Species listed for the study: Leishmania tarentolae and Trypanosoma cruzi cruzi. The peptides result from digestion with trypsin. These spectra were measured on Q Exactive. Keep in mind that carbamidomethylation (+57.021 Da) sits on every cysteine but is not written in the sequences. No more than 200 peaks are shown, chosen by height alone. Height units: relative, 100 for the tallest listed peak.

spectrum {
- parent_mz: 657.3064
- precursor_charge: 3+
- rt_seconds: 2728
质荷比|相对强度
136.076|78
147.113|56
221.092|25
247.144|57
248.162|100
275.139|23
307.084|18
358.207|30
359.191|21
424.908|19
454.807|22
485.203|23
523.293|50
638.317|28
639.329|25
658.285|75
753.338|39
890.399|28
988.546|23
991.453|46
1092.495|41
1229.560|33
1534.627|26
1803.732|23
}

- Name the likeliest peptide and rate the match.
  1. KYGYTQHTTHDDFQTK, 0.99

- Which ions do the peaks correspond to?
  136.076	Y immonium
147.113	y(1)
221.092	internal YG
248.162	y(2)
275.139	b(2)-17
358.207	y(3)-18
359.191	y(3)-17
485.203	internal YGYT
523.293	y(4)
638.317	y(5)
753.338	y(6)
890.399	y(7)
991.453	y(8)
1092.495	y(9)
1229.560	y(10)

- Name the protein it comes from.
  Uncharacterized protein (LtaPh_1612200, A0A640KCQ4, Leishmania tarentolae), residues 853 to 868.

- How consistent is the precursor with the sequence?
  We calculate m/z 657.3061, so the error is +0.4 ppm.

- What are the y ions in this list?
  y1, y2, y4, y5, y6, y7, y8, y9 and y10.